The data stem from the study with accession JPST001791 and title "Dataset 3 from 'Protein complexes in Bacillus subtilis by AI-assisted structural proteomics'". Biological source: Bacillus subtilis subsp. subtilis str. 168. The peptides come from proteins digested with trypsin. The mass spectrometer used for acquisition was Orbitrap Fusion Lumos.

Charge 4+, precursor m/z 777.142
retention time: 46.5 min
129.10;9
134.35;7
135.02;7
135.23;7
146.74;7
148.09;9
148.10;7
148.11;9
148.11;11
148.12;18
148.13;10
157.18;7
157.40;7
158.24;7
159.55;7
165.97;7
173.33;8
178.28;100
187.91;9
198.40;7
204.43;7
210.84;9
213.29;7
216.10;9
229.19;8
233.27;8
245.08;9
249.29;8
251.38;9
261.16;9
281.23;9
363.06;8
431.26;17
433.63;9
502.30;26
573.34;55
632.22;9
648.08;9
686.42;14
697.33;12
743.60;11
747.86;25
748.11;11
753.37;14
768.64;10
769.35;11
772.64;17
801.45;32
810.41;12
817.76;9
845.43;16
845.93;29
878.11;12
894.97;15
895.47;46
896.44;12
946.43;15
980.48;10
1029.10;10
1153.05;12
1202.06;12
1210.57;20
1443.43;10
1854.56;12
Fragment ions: 573.34 y6; 801.45 y8; 845.93 b17^2 M+1; 502.30 y5; 1210.57 b24^2; 772.64 precursor-H2O^4; 431.26 y4; 845.43 b17^2; 894.97 b18^2; 686.42 y7; 753.37 b15^2; 1153.05 b23^2; 1202.06 b24-NH3^2; 261.16 y2; 216.10 b3; 129.10 y1-H2O
Match: SGAIATTISHDSHNIIAVGTNDEDIAAAVNK, probability 0.90
Formula: C130H213N39O49; Calculated monoisotopic mass: 3104.5374 Da; Intensity explained: 34%; Bond coverage: 10 of 30; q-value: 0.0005; Source protein: Adenine deaminase (adeC, P39761); Location: 455-485; Precursor neutral mass: 3104.539 Da; Residues the ladder does not order: S1-A3, I4-I15, I16-A17, G19-E23, A28-V29, N30-K31